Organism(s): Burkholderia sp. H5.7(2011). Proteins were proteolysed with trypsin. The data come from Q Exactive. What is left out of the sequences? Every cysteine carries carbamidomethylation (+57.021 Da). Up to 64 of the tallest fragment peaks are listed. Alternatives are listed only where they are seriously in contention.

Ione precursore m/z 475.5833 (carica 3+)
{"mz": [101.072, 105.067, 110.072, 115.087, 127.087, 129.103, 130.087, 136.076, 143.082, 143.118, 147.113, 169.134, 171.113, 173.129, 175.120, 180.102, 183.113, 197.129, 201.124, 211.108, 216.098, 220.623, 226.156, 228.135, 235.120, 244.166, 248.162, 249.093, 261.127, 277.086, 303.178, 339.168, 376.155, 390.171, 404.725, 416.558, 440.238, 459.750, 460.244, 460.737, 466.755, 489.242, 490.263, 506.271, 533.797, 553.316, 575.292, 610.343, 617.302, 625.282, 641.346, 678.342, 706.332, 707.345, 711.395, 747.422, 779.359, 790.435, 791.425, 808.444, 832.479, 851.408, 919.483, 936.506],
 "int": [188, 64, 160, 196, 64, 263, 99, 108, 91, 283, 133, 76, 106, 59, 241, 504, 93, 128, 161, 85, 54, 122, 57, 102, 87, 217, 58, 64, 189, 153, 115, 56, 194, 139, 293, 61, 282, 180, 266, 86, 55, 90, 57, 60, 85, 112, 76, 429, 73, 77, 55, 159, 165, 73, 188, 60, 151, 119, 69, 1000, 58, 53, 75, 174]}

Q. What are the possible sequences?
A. IM[Oxidation]EVQPTGLHQR
Probability: 99%
Next best: n/a

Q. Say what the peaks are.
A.
| m/z | ion |
|---|---|
| 175.120 | y1 |
| 303.178 | y2 |
| 440.238 | y3 |
| 220.623 | y3^2 |
| 610.343 | y5 |
| 711.395 | y6 |
| 808.444 | y7 |
| 404.725 | y7^2 |
| 936.506 | y8 |
| 261.127 | b2 |
| 390.171 | b3 |
| 489.242 | b4 |
| 617.302 | b5 |
| 790.435 | y7-H2O |
| 791.425 | y7-NH3 |
| 919.483 | y8-NH3 |
| 459.750 | y8-H2O^2 |
| 460.244 | y8-NH3^2 |
| 197.129 | b2-CH4SO |
| 143.118 | int. GL-CO |
| 171.113 | int. GL |
| 228.135 | int. VQ |
| 249.093 | int. M[Oxidation]E-CO |
| 277.086 | int. M[Oxidation]E |
| 376.155 | int. M[Oxidation]EV |
| 506.271 | int. PTGLH |
| 101.072 | immonium Q |
| 110.072 | immonium H |

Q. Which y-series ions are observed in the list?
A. y1, y2, y3, y5, y6, y7 and y8.

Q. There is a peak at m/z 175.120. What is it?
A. Peak at m/z 175.120, assigned y1: the last residue (R), charge 1+.

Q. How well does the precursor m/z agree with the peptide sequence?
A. Compared with the calculated m/z (475.5820), the error amounts to +2.7 ppm.

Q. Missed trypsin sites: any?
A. There are none.